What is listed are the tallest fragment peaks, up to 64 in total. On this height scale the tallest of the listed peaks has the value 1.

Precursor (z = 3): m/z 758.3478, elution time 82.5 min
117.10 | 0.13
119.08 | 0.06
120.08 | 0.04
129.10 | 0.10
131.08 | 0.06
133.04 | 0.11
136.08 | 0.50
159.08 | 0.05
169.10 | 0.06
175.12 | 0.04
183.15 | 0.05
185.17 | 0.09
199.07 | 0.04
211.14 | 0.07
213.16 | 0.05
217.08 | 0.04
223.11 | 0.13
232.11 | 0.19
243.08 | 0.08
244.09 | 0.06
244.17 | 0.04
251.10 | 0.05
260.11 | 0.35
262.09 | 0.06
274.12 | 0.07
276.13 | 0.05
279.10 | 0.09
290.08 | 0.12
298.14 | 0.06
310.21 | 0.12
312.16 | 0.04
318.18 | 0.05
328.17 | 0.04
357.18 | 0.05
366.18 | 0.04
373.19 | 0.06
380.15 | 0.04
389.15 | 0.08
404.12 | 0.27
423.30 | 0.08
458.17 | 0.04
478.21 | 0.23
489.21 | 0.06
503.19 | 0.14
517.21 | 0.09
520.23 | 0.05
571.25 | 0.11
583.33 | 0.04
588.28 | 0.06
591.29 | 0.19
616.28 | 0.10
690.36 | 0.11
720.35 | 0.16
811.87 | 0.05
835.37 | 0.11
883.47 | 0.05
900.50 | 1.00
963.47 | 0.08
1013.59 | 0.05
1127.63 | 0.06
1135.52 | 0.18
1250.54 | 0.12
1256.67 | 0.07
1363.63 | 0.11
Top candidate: ASYDTLC(cam)VLDGDKDSINC(cam)AR
Match confidence: 0.99
Mods: carbamidomethylation on C7 and carbamidomethylation on C18; Chemical formula: C92H149N27O36S2; Monoisotopic mass: 2272.0100 Da; Matched intensity: 25%; Bonds covered: 10 of 19; From protein: Ubiquitin carboxyl-terminal hydrolase 9X (Usp9x, P70398); Protein's organism: Mus musculus; Observed mass: 2272.022 Da; Order not fixed by the main ion series: A1-S2, Y3-L6, C7-V8, G11-D12, S15-I16, N17-A19
Marked peaks: {"y1": 175.12, "y4": 520.23, "y6": 720.35, "y7": 835.37, "y8": 963.47, "y10": 1135.52, "y11": 1250.54, "y12": 1363.63, "y14²⁺": 811.87, "b2": 159.08, "a2": 131.08, "internal LC(cam)V": 373.19, "internal YDT": 380.15, "Imm-C(cam)": 133.04, "Imm-Y": 136.08}

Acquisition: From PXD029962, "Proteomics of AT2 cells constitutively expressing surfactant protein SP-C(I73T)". The sample was taken from Mus musculus. Sample conditions: strain: C57BL/6J; material: isolated lung alveolar type 2 cells; genotype: Sftpc I73T knock-in with Emc3 deletion in AT2 cells (I73T/CreERT;Emc3 flox/flox). enzyme=trypsin. Mass spectrometer: Q Exactive HF. Fragmentation method: HCD.